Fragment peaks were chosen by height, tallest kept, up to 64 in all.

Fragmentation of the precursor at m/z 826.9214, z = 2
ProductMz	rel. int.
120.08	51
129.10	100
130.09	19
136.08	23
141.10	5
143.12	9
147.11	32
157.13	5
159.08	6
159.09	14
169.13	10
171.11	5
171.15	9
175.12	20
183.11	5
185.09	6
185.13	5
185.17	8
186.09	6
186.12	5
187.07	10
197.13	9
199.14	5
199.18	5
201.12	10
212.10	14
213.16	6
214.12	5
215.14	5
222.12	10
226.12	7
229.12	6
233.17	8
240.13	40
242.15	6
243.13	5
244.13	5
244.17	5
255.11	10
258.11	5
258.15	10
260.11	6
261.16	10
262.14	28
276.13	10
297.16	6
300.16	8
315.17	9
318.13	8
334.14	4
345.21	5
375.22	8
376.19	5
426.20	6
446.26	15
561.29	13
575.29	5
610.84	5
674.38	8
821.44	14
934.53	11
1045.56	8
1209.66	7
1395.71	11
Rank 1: EKGEFQLFLDALDK, probability 99%
Elemental formula: C76H117N17O24 | Calculated monoisotopic mass: 1651.8457 Da | Intensity explained: 66% | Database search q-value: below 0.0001 | Order not fixed by the main ion series: E1-K2, F5-Q6
Peaks accounted for:
120.08 → immonium F
129.10 → y1-H2O
130.09 → y1-NH3
147.11 → y1
157.13 → int. AL-CO
159.08 → int. GE-CO
185.13 → int. AL
186.12 → int. KG
187.07 → int. GE
201.12 → int. LD-CO
229.12 → int. LD
233.17 → int. LF-CO
240.13 → b2-H2O
242.15 → int. QL
244.13 → y2-H2O
258.15 → b2
261.16 → int. LF
262.14 → y2
297.16 → b3-H2O
300.16 → int. LDA
315.17 → b3
334.14 → int. GEF
375.22 → y3
376.19 → int. FLD
426.20 → b4-H2O
446.26 → y4
561.29 → y5
674.38 → y6
821.44 → y7
934.53 → y8
1045.56 → y9-NH3
1209.66 → y10
1395.71 → y12

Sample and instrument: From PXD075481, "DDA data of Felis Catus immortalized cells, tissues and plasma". The origin of the sample is Felis catus. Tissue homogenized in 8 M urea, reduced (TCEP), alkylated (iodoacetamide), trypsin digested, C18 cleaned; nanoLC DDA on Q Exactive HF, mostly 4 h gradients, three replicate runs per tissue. Recorded for this sample: material: brain tissue; health: healthy. The digestion used trypsin. The mass spectrometer used was Q Exactive HF, with HCD as the fragmentation method.